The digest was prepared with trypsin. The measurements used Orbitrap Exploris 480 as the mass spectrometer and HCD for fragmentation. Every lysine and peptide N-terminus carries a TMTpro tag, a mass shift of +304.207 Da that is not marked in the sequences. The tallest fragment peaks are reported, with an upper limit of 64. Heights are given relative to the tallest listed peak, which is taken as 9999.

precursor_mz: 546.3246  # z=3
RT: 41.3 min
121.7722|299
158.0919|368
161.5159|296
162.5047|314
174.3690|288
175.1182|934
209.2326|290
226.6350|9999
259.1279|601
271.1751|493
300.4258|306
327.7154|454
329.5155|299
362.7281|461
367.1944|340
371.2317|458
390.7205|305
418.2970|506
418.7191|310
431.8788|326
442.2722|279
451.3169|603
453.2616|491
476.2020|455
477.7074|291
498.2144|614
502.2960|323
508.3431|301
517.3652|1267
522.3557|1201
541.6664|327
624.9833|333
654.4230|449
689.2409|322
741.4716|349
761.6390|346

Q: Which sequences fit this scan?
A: LVHSM(+15.99)QVAK - very strong, 99%

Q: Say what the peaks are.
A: y1+ +K (451.3169); y2+ +A (522.3557); b1+ +L (418.2970); b2+ +V (517.3652); b3+ +H (654.4230); b3++ (327.7154); b4++ +S (371.2317)

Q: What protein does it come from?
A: Nebulin (Neb, A0A571BF58), residues 2082 to 2090.

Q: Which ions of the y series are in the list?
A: y1 and y2.

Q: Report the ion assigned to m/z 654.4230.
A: It is b3+ at m/z 654.4230: the first 3 residues (LVH), charge 1+.